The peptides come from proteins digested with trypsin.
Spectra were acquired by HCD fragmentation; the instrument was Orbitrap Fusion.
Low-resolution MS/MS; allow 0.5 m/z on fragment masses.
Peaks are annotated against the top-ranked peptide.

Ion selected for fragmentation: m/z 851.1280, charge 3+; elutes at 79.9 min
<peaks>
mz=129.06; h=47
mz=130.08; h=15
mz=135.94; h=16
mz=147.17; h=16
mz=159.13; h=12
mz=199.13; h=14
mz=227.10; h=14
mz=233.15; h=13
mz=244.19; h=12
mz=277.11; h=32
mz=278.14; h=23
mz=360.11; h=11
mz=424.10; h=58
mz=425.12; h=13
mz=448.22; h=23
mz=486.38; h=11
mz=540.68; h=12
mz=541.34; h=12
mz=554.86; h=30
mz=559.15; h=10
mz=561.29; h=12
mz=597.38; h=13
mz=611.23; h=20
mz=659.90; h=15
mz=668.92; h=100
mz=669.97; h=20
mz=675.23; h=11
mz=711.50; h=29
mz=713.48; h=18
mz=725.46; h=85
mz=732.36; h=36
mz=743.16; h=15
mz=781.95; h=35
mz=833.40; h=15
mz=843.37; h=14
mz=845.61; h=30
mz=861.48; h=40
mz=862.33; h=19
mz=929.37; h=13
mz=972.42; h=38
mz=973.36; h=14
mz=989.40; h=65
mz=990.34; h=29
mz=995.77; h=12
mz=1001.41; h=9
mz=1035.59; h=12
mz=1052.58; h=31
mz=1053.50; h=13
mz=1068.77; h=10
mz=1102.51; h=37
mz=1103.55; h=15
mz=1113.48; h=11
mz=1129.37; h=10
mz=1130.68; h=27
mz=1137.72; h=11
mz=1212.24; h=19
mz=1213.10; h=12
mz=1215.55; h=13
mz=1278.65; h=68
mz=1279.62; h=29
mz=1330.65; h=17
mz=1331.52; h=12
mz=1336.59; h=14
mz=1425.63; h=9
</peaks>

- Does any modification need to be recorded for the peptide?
  No modification to report.

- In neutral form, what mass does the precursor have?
  The value is 2550.362 Da, the product of (m/z − 1.00728) and 3.

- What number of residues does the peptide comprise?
  A total of 22 residues.

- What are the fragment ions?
  y1 +K at 147.17 | y2 +M at 278.14 | y4 +GL at 448.22 | y5 +I at 561.29 | y6 +N at 675.23 | y7 +G at 732.36 | y8 +E at 861.48 | y9 +Q at 989.40 | y10 +I at 1102.51 | y11 +L at 1215.55 | y12 +D at 1330.65 | y20^2+ at 1130.68 | y21^2+ +Y at 1212.24 | b7 at 833.40 | b9^2+ +QF at 554.86 | b10^2+ +L at 611.23 | b11 +D at 1336.59 | b11^2+ at 668.92 | b12^2+ +L at 725.46 | b13^2+ +I at 781.95 | b18^2+ at 1052.58 | b20^2+ +GL at 1137.72 | y1-H2O at 129.06 | y8-H2O at 843.37 | y9-NH3 at 972.42 | y13-H2O^2+ at 713.48 | b11-H2O^2+ at 659.90 | Imm-Y at 135.94 | y8 isotope at 862.33 | y9-NH3 isotope at 973.36 | y9 isotope at 990.34 | y10 isotope at 1103.55 | y12 isotope at 1331.52

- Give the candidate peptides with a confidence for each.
  KYTNRGLQFLDLIQEGNIGLMK
Reliability: 0.99

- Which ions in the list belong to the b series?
  b7, b9, b10, b11, b12, b13, b18 and b20.